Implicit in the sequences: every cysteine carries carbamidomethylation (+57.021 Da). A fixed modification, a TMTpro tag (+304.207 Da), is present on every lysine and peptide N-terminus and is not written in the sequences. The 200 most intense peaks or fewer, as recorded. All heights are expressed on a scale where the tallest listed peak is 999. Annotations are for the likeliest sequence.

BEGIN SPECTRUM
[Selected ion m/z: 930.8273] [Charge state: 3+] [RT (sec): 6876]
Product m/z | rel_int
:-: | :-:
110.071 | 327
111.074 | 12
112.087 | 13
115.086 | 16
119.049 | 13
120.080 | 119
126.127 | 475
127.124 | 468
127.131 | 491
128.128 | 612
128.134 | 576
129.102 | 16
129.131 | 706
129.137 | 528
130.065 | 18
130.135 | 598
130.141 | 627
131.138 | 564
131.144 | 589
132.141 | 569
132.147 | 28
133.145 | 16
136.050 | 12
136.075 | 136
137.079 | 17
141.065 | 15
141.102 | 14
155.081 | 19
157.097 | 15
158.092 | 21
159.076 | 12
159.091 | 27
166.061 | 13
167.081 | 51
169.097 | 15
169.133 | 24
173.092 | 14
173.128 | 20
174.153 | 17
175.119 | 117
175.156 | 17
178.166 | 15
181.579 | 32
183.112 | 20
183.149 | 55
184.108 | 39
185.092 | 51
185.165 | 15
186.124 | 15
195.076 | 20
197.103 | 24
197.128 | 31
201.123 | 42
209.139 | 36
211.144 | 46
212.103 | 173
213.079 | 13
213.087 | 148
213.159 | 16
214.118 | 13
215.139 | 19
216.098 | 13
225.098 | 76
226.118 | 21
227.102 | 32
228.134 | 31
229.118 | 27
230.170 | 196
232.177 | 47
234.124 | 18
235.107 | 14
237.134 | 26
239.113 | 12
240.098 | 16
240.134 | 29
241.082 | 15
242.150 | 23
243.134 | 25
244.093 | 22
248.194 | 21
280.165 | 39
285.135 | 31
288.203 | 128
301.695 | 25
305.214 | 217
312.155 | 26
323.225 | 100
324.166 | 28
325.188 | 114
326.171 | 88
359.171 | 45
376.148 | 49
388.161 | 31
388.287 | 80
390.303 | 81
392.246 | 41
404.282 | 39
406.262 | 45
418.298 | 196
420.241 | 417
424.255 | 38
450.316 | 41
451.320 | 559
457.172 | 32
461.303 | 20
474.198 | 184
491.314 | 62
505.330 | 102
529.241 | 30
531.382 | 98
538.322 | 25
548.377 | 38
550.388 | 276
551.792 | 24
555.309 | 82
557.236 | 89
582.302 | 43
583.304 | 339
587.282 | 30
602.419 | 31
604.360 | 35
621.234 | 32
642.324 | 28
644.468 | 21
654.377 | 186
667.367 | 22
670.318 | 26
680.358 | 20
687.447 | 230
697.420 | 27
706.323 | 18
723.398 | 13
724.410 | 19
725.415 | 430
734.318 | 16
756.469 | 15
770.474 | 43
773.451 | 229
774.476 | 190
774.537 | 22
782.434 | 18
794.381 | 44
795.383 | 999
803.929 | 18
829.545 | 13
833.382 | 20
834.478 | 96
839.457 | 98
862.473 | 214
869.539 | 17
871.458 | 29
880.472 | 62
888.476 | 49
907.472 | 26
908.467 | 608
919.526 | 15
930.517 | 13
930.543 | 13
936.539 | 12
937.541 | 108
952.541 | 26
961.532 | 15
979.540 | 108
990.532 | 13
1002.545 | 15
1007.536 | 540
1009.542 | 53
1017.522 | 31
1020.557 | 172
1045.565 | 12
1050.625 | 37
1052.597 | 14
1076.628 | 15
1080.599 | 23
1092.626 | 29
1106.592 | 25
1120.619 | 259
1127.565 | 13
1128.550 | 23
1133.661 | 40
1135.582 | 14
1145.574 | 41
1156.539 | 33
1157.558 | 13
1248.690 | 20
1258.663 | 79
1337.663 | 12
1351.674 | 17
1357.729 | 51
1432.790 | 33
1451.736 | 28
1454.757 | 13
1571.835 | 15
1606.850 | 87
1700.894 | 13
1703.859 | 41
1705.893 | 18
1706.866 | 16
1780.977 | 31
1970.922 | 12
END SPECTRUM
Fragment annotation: 110.071: immonium H; 111.074: immonium H iso1; 120.080: immonium F; 126.127: reporter; 127.124: reporter; 127.131: reporter; 128.128: reporter; 128.134: reporter; 129.131: reporter; 129.137: reporter; 130.135: reporter; 130.141: reporter; 131.138: reporter; 131.144: reporter; 132.141: reporter; 132.147: reporter; 133.145: reporter; 136.075: immonium Y; 137.079: immonium Y iso1; 183.149: int LP-CO; 184.108: int PN-CO; 185.092: int PD-CO; 185.165: int LV-CO; 197.103: int SH-CO; 201.123: int DL-CO; 209.139: int HV-CO; 211.144: int LP; 212.103: int PN; 213.087: int PD; 213.159: int LV; 225.098: int SH; 229.118: int DL; 237.134: int HV; 305.214: tag ion; 324.166: int SHV; 325.188: int LPN; 326.171: int PDL; 359.171: int PNF; 376.148: int YPD; 388.161: int YSH; 392.246: a1; 420.241: b1; 424.255: int VLPN; 451.320: y1; 474.198: int PNFD; 538.322: int PDLVL; 550.388: y2; 555.309: a2; 583.304: b2; 621.234: int PNFDM[Oxidation]; 680.358: b3; 687.447: y3; 734.318: int PNFDM[Oxidation]L; 756.469: y4-H2O; 774.476: y4; 795.383: b4; 880.472: a5; 908.467: b5; 919.526: y5-H2O; 937.541: y5; 979.540: a6; 1007.536: b6; 1050.625: y6; 1092.626: a7; 1120.619: b7; 1133.661: y7-CH4SO; 1248.690: y8-CH4SO; 1606.850: y11-CH4SO
Putative peptide: DYPDLVLPNFDM[Oxidation]LYSHVK - confident
Theoretical neutral mass: 2789.4595 Da; Precursor mass error: +0.2 ppm; Matched intensity: 73%; Bond coverage: 13 of 17; From protein: Exportin-5 (Xpo5, Q924C1); Residues: 614-631; Organism: Mus musculus; Observed mass: 2789.460 Da; Residues whose order the peaks leave open: P8-M12

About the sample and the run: The sample was prepared from Mus musculus. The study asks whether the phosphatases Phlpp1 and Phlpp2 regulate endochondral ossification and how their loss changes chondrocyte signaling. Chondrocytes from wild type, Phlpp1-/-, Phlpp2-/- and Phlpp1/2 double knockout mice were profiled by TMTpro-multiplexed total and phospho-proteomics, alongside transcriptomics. The sample: material: chondrocytes; extract: total protein (unenriched); fraction: 08. Proteins were proteolysed with trypsin. Instrument of acquisition: Orbitrap Fusion Lumos.